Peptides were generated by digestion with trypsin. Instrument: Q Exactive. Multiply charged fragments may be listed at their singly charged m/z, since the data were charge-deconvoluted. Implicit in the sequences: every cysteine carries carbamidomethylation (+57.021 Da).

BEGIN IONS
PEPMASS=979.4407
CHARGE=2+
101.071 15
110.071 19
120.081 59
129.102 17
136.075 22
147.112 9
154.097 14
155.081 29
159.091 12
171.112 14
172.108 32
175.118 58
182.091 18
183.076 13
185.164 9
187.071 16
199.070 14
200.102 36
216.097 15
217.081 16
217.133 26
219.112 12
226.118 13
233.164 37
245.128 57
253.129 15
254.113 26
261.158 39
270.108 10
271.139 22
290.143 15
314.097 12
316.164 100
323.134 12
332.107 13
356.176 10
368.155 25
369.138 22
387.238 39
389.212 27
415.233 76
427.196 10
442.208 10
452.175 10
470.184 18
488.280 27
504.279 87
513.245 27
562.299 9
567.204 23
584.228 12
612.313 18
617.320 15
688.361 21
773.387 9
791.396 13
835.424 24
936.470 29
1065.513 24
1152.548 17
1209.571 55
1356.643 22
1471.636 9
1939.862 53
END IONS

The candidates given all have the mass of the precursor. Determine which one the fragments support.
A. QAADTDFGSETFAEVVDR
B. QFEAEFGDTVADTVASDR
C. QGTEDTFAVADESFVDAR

Option A: QAADTDFGSETFAEVVDR. Matched b and y fragment ions: 14 for A, 2 for B and 1 for C.

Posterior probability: 99%
Assigned peaks: y1 175.12, y2 290.14, y3 389.21, y4 488.28, y5 617.32, y6 688.36, y7 835.42, y8 936.47, y9 1065.51, y10 1152.55, y11 1209.57, y12 1356.64, b2 200.10, b3 271.14, b2-H2O 182.09, b2-NH3 183.08, b3-H2O 253.13, b3-NH3 254.11, b4-H2O 368.16, b4-NH3 369.14, b5-NH3 470.18, b6-H2O 584.23, a1 101.07, a2 172.11, int(AD) 187.07, int(DT-H2O) 199.07, int(DT) 217.08, int(FA) 219.11, int(DTD-H2O) 314.10, int(DTD) 332.11, immonium F 120.08